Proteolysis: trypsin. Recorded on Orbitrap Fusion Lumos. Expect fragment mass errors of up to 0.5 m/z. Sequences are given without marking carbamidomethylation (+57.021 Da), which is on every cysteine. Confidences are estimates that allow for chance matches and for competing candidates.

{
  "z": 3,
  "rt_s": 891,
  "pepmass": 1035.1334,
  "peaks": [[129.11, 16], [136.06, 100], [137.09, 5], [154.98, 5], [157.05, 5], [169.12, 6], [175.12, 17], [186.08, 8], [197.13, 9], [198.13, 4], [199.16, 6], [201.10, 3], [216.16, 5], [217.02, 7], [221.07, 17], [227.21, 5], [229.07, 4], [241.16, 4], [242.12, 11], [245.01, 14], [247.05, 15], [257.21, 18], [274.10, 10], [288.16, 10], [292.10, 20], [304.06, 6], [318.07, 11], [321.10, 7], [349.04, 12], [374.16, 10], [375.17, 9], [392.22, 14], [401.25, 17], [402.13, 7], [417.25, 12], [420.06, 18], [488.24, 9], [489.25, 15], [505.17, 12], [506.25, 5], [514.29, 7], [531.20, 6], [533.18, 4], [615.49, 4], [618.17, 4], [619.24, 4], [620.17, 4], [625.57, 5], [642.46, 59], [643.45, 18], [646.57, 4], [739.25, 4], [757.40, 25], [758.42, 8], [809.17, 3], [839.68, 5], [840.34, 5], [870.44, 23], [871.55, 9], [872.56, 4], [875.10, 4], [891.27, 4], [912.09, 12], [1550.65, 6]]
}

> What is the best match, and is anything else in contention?
GAYGALMDEEDEGSKFCEEDIDQILLR
P(correct): 0.99
Runners-up: none

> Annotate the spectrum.
175.12 y1, 288.16 y2, 401.25 y3, 201.10 y3^2, 514.29 y4, 642.46 y5, 757.40 y6, 870.44 y7, 1550.65 y12, 912.09 y15^2, 129.11 b2, 292.10 b3, 349.04 b4, 420.06 b5, 533.18 b6, 157.05 y1-H2O, 274.10 b3-H2O, 321.10 a4, 392.22 a5, 505.17 a6, 136.06 immonium Y, 643.45 y5+i, 758.42 y6+i, 871.55 y7+i

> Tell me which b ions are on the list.
b2, b3, b4, b5 and b6.